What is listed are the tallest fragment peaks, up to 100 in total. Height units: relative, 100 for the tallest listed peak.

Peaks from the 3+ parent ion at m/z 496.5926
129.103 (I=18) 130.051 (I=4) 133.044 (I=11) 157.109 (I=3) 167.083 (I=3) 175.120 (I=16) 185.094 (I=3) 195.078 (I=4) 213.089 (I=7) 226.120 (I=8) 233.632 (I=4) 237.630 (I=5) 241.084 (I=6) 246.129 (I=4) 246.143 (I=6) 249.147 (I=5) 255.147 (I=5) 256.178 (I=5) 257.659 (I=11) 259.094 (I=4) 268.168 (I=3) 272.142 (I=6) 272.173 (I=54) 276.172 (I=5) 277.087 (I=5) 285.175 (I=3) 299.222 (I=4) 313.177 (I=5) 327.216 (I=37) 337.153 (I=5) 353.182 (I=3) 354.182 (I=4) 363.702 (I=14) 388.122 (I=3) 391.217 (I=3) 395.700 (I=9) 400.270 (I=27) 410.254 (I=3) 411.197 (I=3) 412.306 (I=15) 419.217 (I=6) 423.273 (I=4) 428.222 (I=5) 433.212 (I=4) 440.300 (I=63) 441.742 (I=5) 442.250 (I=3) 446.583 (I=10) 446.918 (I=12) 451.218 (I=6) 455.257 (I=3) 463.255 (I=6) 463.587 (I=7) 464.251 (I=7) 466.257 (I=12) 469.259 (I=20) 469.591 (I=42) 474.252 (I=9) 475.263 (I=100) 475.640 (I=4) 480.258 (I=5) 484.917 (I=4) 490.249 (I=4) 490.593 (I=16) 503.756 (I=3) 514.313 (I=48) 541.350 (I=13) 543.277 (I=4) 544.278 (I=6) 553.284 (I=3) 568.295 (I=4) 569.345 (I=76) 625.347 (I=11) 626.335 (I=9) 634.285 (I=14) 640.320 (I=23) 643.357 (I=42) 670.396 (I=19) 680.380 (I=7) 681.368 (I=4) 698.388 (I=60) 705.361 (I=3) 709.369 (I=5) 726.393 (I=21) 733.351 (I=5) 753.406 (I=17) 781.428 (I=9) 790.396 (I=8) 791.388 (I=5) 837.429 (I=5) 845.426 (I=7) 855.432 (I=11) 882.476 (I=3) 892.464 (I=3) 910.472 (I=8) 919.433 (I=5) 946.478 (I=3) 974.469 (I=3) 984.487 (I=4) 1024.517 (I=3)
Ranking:
* RVALEEM[+15.9949]ENKPR (confident, 99%)
Modifications: oxidation on M7 | Elemental formula: C61H106N20O21S | Intensity explained: 67% | Bonds covered: 10 of 11 | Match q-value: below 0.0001 | Order not fixed by the main ion series: R1-V2
Fragment assignments: y1-18 (157.109); y1 (175.120); internal EE-18 (241.084); y4-17^2 (249.147); y2-17 (255.147); b2 (256.178); y4^2 (257.659); internal EE (259.094); y2 (272.173); b5-18^2 (276.172); internal EM[+15.9949] (277.087); b5^2 (285.175); a3 (299.222); y5-18^2 (313.177); b3 (327.216); y6-64^2 (363.702); y6^2 (395.700); y3 (400.270); a4 (412.306); b4-17 (423.273); b4 (440.300); y7-18^2 (451.218); prec-64^3 (475.263); prec-18^3 (490.593); y4 (514.313); a5 (541.350); b5 (569.345); y5-18 (625.347); y5-17 (626.335); y5 (643.357); a6 (670.396); b6-18 (680.380); b6 (698.388); y6-64 (726.393); b7-64 (781.428); y6 (790.396); b7 (845.426); y7-64 (855.432); b8-64 (910.472); y7 (919.433); a8 (946.478); b8 (974.469); y8-64 (984.487); b9-64 (1024.517)

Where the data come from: Enzymatic digestion was performed using trypsin. Instrument used: Orbitrap Exploris 480. Fragmentation used: HCD.